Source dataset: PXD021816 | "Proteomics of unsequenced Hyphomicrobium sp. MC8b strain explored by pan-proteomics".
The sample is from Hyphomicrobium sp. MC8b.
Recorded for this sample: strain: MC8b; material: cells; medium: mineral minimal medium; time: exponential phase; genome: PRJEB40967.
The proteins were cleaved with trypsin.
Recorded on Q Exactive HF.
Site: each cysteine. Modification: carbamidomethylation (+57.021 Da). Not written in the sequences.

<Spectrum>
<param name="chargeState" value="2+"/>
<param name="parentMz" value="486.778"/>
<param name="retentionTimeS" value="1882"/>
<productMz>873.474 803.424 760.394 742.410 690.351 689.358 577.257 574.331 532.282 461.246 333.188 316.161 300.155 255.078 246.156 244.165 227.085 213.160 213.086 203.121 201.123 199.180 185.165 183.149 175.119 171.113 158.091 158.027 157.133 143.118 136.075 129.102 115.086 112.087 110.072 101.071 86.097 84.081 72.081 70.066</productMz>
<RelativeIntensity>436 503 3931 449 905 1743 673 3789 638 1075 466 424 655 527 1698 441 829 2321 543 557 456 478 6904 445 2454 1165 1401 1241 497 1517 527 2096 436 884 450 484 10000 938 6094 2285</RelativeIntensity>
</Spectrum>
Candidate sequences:
#1 VLADIQTGR (prob. 99%)
Mods: none
Formula: C41H73N13O14
Theoretical neutral mass: 971.5400 Da
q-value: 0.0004
From protein: Ketol-acid reductoisomerase (NADP(+)) (ilvC, A0A1I7N3V1)
Protein positions: 278-286
Measured neutral mass: 971.541 Da
Residues the ladder does not order: T7-G8
Interpreted peaks: 175.12 [y1]; 333.19 [y3]; 461.25 [y4]; 574.33 [y5]; 689.36 [y6]; 760.39 [y7]; 873.47 [y8]; 213.16 [b2]; 158.09 [y1-NH3]; 316.16 [y3-NH3]; 185.17 [a2]; 300.16 [int(LAD)]; 72.08 [imm V]; 86.10 [imm L/I]; 101.07 [imm Q]; 112.09 [imm R-NH3]